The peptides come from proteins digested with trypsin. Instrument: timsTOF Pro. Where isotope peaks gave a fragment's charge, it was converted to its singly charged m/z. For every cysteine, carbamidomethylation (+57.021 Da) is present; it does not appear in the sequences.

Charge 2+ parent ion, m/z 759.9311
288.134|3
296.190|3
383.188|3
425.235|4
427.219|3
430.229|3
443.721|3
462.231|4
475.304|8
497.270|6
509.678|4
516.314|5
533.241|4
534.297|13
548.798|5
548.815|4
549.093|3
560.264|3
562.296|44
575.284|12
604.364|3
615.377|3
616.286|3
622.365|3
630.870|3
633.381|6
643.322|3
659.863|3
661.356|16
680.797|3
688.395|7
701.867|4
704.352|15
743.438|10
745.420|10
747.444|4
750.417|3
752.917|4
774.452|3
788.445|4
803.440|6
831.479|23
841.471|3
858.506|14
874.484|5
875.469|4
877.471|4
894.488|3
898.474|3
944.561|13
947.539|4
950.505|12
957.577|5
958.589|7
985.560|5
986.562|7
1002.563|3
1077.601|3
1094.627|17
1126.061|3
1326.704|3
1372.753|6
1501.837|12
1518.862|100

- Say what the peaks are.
  462.231,y4
688.395,y6
745.420,y7
858.506,y8
957.577,y9
1094.627,y10
604.364,y11^2
425.235,b4
562.296,b5
661.356,b6
774.452,b7
831.479,b8
944.561,b9
1372.753,b13
841.471,y8-NH3
1077.601,y10-NH3
1518.862,p

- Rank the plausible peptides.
  (-17.03)-QSILHVLGILNNSK [high]

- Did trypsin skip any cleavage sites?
  It has none.

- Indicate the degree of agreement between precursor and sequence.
  From the calculated m/z, 759.9356, an error of -5.9 ppm follows.

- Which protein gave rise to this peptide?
  NFX1-type zinc finger-containing protein 1 (Znfx1, Q8R151), residues 195 to 208.